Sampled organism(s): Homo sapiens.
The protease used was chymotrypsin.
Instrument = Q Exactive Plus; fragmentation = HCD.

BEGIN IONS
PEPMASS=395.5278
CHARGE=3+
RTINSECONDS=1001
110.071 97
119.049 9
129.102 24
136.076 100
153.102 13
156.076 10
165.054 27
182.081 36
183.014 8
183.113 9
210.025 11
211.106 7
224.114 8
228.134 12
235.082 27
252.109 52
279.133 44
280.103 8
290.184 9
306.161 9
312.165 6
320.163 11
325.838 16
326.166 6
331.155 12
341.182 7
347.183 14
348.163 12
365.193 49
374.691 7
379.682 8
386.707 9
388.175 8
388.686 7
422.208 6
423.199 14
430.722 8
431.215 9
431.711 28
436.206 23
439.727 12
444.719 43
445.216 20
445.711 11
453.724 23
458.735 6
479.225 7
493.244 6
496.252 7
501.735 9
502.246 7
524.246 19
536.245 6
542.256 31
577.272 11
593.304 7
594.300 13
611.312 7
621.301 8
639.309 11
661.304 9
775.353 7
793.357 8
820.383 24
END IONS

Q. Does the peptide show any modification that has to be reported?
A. No modification to report.

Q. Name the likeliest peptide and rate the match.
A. LNHPDKGGSPY, 0.99

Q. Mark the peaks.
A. 110.071 imm(H), 136.076 imm(Y), 182.081 y1, 211.106 b2-17, 224.114 internal NH-28, 228.134 b2, 252.109 internal NH, 279.133 y2, 341.182 internal PDK, 347.183 b3-18, 348.163 b3-17, 365.193 b3, 444.719 b9-18^2+, 445.216 b4-17, 453.724 b9^2+, 479.225 y9^2+, 493.244 b10-18^2+, 502.246 b10^2+, 536.245 y10^2+, 542.256 internal PDKGGS, 577.272 b5, 820.383 y8

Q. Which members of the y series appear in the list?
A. y1, y2, y8, y9 and y10.

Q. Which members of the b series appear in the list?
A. b2, b3, b5, b9 and b10.

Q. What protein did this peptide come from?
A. Mitochondrial import inner membrane translocase subunit TIM14 (DNAJC19, Q96DA6), residues 88 to 98; number of other genes with the same peptide: 1.